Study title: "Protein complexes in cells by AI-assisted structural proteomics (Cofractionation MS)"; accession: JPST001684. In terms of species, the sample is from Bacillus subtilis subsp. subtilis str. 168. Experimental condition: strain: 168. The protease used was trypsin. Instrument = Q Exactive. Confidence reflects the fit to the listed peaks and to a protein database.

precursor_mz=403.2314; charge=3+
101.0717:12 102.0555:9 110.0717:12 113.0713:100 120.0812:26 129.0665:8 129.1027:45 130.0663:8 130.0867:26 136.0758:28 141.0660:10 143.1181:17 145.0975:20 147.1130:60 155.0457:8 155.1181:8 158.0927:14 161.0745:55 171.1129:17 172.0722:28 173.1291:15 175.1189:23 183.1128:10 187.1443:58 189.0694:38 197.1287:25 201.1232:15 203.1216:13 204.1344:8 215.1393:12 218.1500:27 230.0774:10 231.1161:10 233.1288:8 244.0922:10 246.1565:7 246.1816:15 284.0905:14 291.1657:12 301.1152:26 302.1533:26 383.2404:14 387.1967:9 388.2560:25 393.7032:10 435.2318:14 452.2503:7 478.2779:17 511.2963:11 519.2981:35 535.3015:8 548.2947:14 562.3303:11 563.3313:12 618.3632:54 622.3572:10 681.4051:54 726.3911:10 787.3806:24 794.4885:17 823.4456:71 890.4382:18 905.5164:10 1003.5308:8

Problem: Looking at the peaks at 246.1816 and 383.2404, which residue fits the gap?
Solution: Gap: 137.0588 | Match: histidine (H) | Residue mass: 137.0589

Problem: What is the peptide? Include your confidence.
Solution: LGNELGIQHVK [firm]

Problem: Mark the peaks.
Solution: 147.1130 [y1] | 681.4051 [y6] | 129.1027 [y1-H2O] | 301.1152 [GNE internal] | 130.0867 [y1-NH3] | 143.1181 [a2] | 171.1129 [b2] | 794.4885 [y7] | 478.2779 [IQHV internal] | 246.1816 [y2] | 383.2404 [y3] | 101.0717 [imm(Q)] | 110.0717 [imm(H)] | 511.2963 [y4] | 905.5164 [y8-H2O] | 102.0555 [imm(E)]

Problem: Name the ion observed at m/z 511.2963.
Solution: It is y4 at m/z 511.2963: the last 4 residues (QHVK), charge 1+.

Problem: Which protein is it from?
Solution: UDP-N-acetylmuramoylalanine--D-glutamate ligase (murD, Q03522), residues 389 to 399.